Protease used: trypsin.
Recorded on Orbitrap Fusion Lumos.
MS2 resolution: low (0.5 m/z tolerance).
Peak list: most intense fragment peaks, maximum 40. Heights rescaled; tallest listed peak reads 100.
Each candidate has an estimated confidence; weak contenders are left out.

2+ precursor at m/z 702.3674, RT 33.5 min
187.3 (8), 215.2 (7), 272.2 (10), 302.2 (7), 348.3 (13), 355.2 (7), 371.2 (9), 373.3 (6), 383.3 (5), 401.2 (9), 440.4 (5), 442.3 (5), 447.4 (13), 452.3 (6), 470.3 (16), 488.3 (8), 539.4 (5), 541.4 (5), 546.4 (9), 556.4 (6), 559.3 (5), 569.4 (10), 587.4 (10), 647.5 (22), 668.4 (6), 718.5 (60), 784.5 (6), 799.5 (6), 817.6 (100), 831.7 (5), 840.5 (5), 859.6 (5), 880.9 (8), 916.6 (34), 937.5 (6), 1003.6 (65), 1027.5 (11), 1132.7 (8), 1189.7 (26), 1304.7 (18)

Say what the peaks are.
348.3 -> y4, 447.4 -> y5 +V, 546.4 -> y6 +V, 647.5 -> y7 +T, 718.5 -> y8 +A, 817.6 -> y9 +V, 916.6 -> y10 +V, 1003.6 -> y11 +S, 1132.7 -> y12 +E, 1189.7 -> y13 +G, 1304.7 -> y14 +D, 215.2 -> b2 +VD, 272.2 -> b3 +G, 401.2 -> b4 +E, 488.3 -> b5 +S, 587.4 -> b6 +V, 799.5 -> y9-H2O, 383.3 -> b4-H2O, 470.3 -> b5-H2O, 569.4 -> b6-H2O, 668.4 -> b7-H2O, 840.5 -> b9-H2O, 373.3 -> a4, 559.3 -> a6

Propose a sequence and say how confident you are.
  VDGESVVATVVSGGK (90%)

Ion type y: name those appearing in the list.
y4, y5, y6, y7, y8, y9, y10, y11, y12, y13 and y14.